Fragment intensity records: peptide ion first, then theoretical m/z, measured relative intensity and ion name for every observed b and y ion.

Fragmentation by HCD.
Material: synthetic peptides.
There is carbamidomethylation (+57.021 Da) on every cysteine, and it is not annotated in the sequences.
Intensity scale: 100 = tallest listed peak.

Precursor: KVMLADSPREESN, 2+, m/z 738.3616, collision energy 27
	133.061(43) [y1]
	228.171(28) [b2]
	359.211(32) [b3]
	472.295(34) [b4]
	543.332(22) [b5]
	628.819(20) [b11(2+)]
	658.359(46) [b6]
	672.335(25) [b12(2+)]
	674.314(8) [y12(2+)]
	731.332(28) [y6]
	745.391(14) [b7]
	818.364(72) [y7]
	933.391(57) [y8]
	1004.428(100) [y9]
	1117.512(58) [y10]
	1248.552(90) [y11]
	1347.621(18) [y12]

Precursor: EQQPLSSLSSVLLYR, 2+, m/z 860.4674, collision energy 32
	175.119(6) [y1]
	258.108(20) [b2]
	338.182(9) [y2]
	386.167(11) [b3]
	451.266(8) [y3]
	564.350(9) [y4]
	663.419(4) [y5]
	667.888(8) [y12(2+)]
	750.451(9) [y6]
	837.483(25) [y7]
	950.567(15) [y8]
	1037.599(25) [y9]
	1124.631(39) [y10]
	1237.715(9) [y11]
	1334.768(100) [y12]
	1462.826(6) [y13]

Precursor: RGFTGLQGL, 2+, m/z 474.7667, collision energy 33
	132.102(54) [y1]
	189.123(51) [y2]
	316.679(4) [b6(2+)]
	317.182(5) [y3]
	361.198(2) [b3]
	409.219(5) [b8(2+)]
	462.246(5) [b4]
	519.267(100) [b5]
	632.352(86) [b6]
	760.410(64) [b7]
	817.432(29) [b8]

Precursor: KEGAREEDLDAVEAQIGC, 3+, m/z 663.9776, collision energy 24
	179.048(55) [y1]
	236.070(100) [y2]
	349.154(30) [y3]
	477.213(3) [y4]
	548.250(4) [y5]
	572.267(3) [b10(2+)]
	607.786(7) [b11(2+)]
	657.320(19) [b12(2+)]
	677.292(2) [y6]
	721.842(29) [b13(2+)]
	757.360(23) [b14(2+)]
	821.389(100) [b15(2+)]
	877.931(69) [b16(2+)]
	906.442(31) [b17(2+)]
	1313.633(2) [b12]

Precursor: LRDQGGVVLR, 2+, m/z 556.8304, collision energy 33
	175.119(100) [y1]
	270.192(7) [b2]
	288.203(9) [y2]
	385.219(99) [b3]
	513.278(5) [b4]
	600.383(16) [y6]
	627.321(18) [b6]
	726.389(50) [b7]
	728.441(89) [y7]
	825.458(59) [b8]
	843.468(26) [y8]
	938.542(41) [b9]

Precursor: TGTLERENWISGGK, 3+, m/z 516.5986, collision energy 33
	131.081(26) [y3(2+)]
	147.113(16) [y1]
	159.076(38) [b2]
	204.134(18) [y2]
	260.124(12) [b3]
	261.156(33) [y3]
	324.179(1) [y6(2+)]
	348.188(100) [y4]
	451.222(3) [b8(2+)]
	461.272(30) [y5]
	523.773(13) [y9(2+)]
	544.262(1) [b9(2+)]
	588.294(61) [y10(2+)]
	644.836(79) [y11(2+)]
	647.351(10) [y6]
	695.360(79) [y12(2+)]
	723.870(88) [y13(2+)]
	761.394(4) [y7]
	787.394(2) [b7]
	890.437(3) [y8]
	901.437(11) [b8]
	1087.517(5) [b9]
	1175.580(1) [y10]

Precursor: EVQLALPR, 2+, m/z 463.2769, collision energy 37
	175.119(23) [y1]
	229.118(6) [b2]
	272.172(62) [y2]
	357.177(7) [b3]
	385.256(32) [y3]
	456.293(100) [y4]
	569.377(75) [y5]
	697.436(48) [y6]

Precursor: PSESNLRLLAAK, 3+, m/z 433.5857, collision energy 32
	147.113(43) [y1]
	185.092(13) [b2]
	218.150(27) [y2]
	289.187(16) [y3]
	314.135(3) [b3]
	392.701(12) [b7(2+)]
	402.271(4) [y4]
	449.243(17) [b8(2+)]
	493.311(21) [y9(2+)]
	505.785(9) [b9(2+)]
	515.210(1) [b5]
	515.355(5) [y5]
	541.304(7) [b10(2+)]
	557.833(23) [y10(2+)]
	576.822(1) [b11(2+)]
	601.349(100) [y11(2+)]
	671.456(5) [y6]
	784.395(2) [b7]
	784.540(4) [y7]
	1010.563(3) [b9]
	1081.600(2) [b10]

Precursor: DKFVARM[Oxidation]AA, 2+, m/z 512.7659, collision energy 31
	244.129(42) [b2]
	308.127(4) [y3]
	391.198(31) [b3]
	455.252(21) [y8(2+)]
	464.229(9) [y4]
	468.242(6) [b8(2+)]
	490.266(8) [b4]
	535.266(47) [y5]
	561.303(2) [b5]
	634.334(63) [y6]
	717.404(70) [b6]
	781.403(100) [y7]

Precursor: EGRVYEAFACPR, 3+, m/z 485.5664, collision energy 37
	175.119(15) [y1]
	216.605(2) [y3(2+)]
	272.172(28) [y2]
	325.658(2) [y5(2+)]
	343.172(10) [b3]
	432.202(36) [y3]
	442.241(5) [b4]
	503.239(100) [y4]
	605.304(17) [b5]
	650.308(50) [y5]
	663.325(2) [y11(2+)]
	721.345(21) [y6]
	734.347(47) [b6]
	805.384(24) [b7]
	850.388(3) [y7]
	952.452(3) [b8]

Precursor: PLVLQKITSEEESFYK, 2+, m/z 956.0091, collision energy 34
	147.113(21) [y1]
	211.144(100) [b2]
	310.176(20) [y2]
	310.213(74) [b3]
	423.297(17) [b4]
	457.245(10) [y3]
	544.277(19) [y4]
	551.355(13) [b5]
	673.319(10) [y5]
	679.450(12) [b6]
	684.374(4) [b12(2+)]
	792.534(8) [b7]
	801.406(3) [y13(2+)]
	802.362(11) [y6]
	907.483(4) [y15(2+)]
	931.404(4) [y7]
	1018.436(14) [y8]
	1119.484(40) [y9]
	1232.568(39) [y10]
	1360.663(35) [y11]
	1488.722(15) [y12]
	1601.806(19) [y13]

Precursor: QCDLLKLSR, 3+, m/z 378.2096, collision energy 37
	175.119(42) [y1]
	252.169(10) [y4(2+)]
	262.151(37) [y2]
	289.096(1) [b2]
	308.711(6) [y5(2+)]
	365.253(3) [y6(2+)]
	375.235(100) [y3]
	404.123(3) [b3]
	422.766(3) [y7(2+)]
	503.330(83) [y4]
	616.414(40) [y5]
	729.498(6) [y6]
	844.525(3) [y7]

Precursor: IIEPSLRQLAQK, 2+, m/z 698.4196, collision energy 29
	147.113(17) [y1]
	227.175(44) [b2]
	275.171(11) [y2]
	346.208(11) [y3]
	356.218(17) [b3]
	520.814(100) [y9(2+)]
	585.336(61) [y10(2+)]
	641.878(22) [y11(2+)]
	1040.621(61) [y9]
	1050.631(6) [b9]
	1121.668(17) [b10]
	1169.664(33) [y10]
	1249.726(11) [b11]

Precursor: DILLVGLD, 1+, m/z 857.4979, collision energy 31
	229.118(32) [b2]
	247.129(5) [y2]
	304.150(2) [y3]
	342.202(100) [b3]
	403.219(10) [y4]
	455.286(40) [b4]
	516.303(4) [y5]
	554.355(5) [b5]
	611.376(10) [b6]